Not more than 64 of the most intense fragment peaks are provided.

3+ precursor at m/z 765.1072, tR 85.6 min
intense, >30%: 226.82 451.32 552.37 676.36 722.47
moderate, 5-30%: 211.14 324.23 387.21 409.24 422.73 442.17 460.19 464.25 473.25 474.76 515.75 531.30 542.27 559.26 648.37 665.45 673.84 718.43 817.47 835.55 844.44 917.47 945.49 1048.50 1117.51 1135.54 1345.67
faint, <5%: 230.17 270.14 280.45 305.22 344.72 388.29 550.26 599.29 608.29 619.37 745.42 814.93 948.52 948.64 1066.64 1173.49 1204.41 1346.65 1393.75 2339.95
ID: (+304.21)-EGGQPATCSPLLLGITK(+304.21) (prob. 0.99)
Modified residues: a TMTpro tag on the N-terminus and a TMTpro tag on K17 | Elemental formula: C89[13C]14H175N21[15N]4O30S | Precursor mass error: -0.5 ppm | Share of listed intensity explained: 53% | Cleavages seen: 11 of 16 | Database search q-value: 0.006 | Stretches of unproven order: E1-Q4, P5-A6, P10-L11
Labelled peaks:
mz,ion
211.14,internal PL
270.14,internal PAT
305.22,whole tag
324.23,internal PLL
451.32,y1
460.19,internal PATCS
552.37,y2
648.37,a4
665.45,y3
676.36,b4
722.47,y4
835.55,y5
844.44,b6
945.49,b7
948.64,y6
1048.50,b8
1117.51,b9-H2O
1135.54,b9
1345.67,b11

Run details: Digested with trypsin. Instrument of acquisition: Orbitrap Fusion Lumos.